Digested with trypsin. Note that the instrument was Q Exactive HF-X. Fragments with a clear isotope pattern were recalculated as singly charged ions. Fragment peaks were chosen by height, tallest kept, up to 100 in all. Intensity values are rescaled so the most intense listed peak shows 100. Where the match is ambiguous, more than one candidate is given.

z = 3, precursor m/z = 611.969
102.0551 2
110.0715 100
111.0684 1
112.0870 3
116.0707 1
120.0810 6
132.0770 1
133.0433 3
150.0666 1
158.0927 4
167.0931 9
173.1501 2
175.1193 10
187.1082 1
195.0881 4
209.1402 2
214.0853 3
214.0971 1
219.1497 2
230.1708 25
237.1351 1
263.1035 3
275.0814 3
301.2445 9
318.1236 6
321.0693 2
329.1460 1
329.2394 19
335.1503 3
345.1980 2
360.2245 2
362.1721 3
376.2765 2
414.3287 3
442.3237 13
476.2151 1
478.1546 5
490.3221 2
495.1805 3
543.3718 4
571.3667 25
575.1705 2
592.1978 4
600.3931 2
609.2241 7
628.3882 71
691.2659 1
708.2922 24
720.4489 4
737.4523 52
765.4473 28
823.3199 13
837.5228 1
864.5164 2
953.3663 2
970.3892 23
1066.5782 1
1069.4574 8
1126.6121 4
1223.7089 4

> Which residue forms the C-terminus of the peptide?
R, arginine.

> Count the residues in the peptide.
The peptide is 13 residues long.

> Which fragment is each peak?
- y1, 175.1193
- y2, 335.1503
- y3, 495.1805
- y4, 609.2241
- y5, 708.2922
- y6, 823.3199
- y7, 970.3892
- y8, 1069.4574
- b1, 329.2394
- b2, 442.3237
- b3, 571.3667
- b4, 628.3882
- b5, 765.4473
- b6, 864.5164
- b8, 1126.6121
- y1-NH3, 158.0927
- y2-NH3, 318.1236
- y3-NH3, 478.1546
- y4-NH3, 592.1978
- y5-NH3, 691.2659
- y7-NH3, 953.3663
- a1, 301.2445
- a2, 414.3287
- a3, 543.3718
- a4, 600.3931
- a5, 737.4523
- internal-GH-CO, 167.0931
- internal-GH, 195.0881
- internal-HV-CO, 209.1402
- internal-HV, 237.1351
- internal-FD, 263.1035
- internal-NC[+57.0215], 275.0814
- internal-C[+57.0215]C[+57.0215], 321.0693
- internal-DVN, 329.1460
- internal-VFD, 362.1721
- internal-FDVN, 476.2151
- imm. E, 102.0551
- imm. H, 110.0715
- imm. R-NH3, 112.0870
- imm. F, 120.0810
- imm. C(cam), 133.0433
- intact tag, 230.1708

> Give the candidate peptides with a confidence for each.
[+229.1629]-VLEGHVFDVNC[+57.0215]C[+57.0215]R
Reliability: 99%

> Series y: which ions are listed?
y1, y2, y3, y4, y5, y6, y7 and y8.

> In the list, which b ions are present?
b1, b2, b3, b4, b5, b6 and b8.